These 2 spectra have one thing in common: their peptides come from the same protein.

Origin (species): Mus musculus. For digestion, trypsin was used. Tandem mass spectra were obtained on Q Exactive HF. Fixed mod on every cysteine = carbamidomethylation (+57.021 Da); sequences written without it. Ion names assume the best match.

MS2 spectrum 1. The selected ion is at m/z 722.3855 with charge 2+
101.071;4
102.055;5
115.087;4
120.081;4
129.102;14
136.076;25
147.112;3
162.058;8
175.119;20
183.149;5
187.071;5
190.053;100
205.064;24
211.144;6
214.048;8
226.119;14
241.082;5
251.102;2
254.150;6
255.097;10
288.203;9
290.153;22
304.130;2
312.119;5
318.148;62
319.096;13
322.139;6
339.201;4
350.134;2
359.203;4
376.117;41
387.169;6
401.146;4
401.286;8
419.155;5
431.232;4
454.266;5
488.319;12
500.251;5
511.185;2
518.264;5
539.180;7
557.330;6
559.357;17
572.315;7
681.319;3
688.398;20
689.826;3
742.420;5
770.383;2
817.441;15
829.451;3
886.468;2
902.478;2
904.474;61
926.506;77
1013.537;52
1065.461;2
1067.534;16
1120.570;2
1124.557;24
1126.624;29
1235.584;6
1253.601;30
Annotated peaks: 175.12 [y1 +R], 359.20 [y3 +SP], 572.32 [y6 +GGV], 742.42 [y8 +GI], 829.45 [y9 +S], 926.51 [y10 +P], 1013.54 [y11 +S], 1126.62 [y12 +L], 205.06 [b2 +M[Oxidation]G], 318.15 [b3 +L], 431.23 [b4 +L], 518.26 [b5 +S], 254.15 [b3-CH4SO], 454.27 [b5-CH4SO], 500.25 [b5-H2O], 290.15 [a3]
Interpretation: M[Oxidation]GLLSPSGIGGVSPR
Estimated probability: 99%

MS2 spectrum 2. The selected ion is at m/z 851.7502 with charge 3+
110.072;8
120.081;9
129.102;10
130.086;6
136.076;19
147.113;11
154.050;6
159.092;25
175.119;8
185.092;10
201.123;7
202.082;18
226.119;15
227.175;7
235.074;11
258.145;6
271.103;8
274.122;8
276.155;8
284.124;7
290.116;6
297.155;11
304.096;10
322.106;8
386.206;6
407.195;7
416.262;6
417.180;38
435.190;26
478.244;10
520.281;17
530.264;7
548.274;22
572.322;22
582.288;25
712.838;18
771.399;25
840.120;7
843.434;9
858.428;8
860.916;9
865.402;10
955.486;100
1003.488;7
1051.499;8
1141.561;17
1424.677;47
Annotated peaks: 175.12 [y1 +R], 416.26 [y4 +LGA], 771.40 [y7 +PEE], 386.21 [y7++], 858.43 [y8 +S], 955.49 [y9 +P], 478.24 [y9++], 1141.56 [y10 +W], 1424.68 [y13 +PGE], 712.84 [y13++], 860.92 [y16++ +PQA], 1003.49 [y19++ +PTS], 235.07 [b2 +SM[Oxidation]], 322.11 [b3 +S], 435.19 [b4 +L], 548.27 [b5 +I], 304.10 [b3-H2O], 417.18 [b4-H2O], 530.26 [b5-H2O], 407.20 [a4], 520.28 [a5], 185.09 [internal SP], 201.12 [internal SL], 226.12 [internal PQ], 227.18 [internal LI], 284.12 [internal PGE], 297.16 [internal PQA], 582.29 [internal PTSPQA], 159.09 [imm(W)]
Interpretation: SM[Oxidation]SLIPTSPQAPGEWPSPEELGAR
Estimated probability: 99%

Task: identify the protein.
Protein Smaug homolog 2 (Samd4b, Q80XS6).

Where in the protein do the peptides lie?
SMSLIPTSPQAPGEWPSPEELGAR (236-259), MGLLSPSGIGGVSPR (581-595).

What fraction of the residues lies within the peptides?
The peptides include 39 of the 687 residues of the protein (6%).